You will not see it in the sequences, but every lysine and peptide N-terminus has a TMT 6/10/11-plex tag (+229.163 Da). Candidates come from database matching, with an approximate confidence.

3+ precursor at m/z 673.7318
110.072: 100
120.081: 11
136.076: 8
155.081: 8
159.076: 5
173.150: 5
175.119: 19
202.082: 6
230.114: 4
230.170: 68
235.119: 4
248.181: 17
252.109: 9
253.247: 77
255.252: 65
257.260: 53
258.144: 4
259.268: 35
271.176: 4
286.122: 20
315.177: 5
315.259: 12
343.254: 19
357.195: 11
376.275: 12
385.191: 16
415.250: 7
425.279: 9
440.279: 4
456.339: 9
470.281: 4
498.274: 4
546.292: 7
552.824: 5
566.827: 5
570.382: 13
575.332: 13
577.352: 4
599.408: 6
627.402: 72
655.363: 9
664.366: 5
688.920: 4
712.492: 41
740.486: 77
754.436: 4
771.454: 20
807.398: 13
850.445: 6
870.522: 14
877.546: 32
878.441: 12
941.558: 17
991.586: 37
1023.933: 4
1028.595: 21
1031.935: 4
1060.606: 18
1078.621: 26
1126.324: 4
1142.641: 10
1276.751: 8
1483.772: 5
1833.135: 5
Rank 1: LLGGGLHNSAVVPGMVLR (high)
Modifications: only the fixed ones; Chemical formula: C87[13C]4H156N25[15N]O23S; Theoretical neutral mass: 2018.1662 Da; Error: +3.7 ppm; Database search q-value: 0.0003; Protein: CCT-theta (KIW84_012379, A0A9D5BHC1); Taxon: Pisum sativum; Precursor neutral mass: 2018.174 Da; Residues whose order the peaks leave open: V12-P13, G14-L17
Fragment matches: y1 (175.119); y5 (575.332); y7 (771.454); y8 (870.522); y9 (941.558); y10 (1028.595); y11 (1142.641); b1 (343.254); b2 (456.339); b4 (570.382); b5 (627.402); b6 (740.486); b7 (877.546); b8 (991.586); b9 (1078.621); y2-NH3 (271.176); y6-NH3 (655.363); b9-H2O (1060.606); a1 (315.259); a5 (599.408); a6 (712.492); int(PG) (155.081); int(SA) (159.076); int(NS) (202.082); int(HN) (252.109); int(SAV) (258.144); int(PGM) (286.122); int(VPGM) (385.191); int(PGMVL) (498.274); H immonium (110.072); cleaved tag (230.170)

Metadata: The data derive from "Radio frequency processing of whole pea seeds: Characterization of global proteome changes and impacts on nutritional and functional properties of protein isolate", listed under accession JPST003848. The specimen is from Lathyrus oleraceus subsp. oleraceus. Sample details: material: seed protein isolate. Proteolytic enzyme: trypsin. What were the spectra measured on? Q Exactive.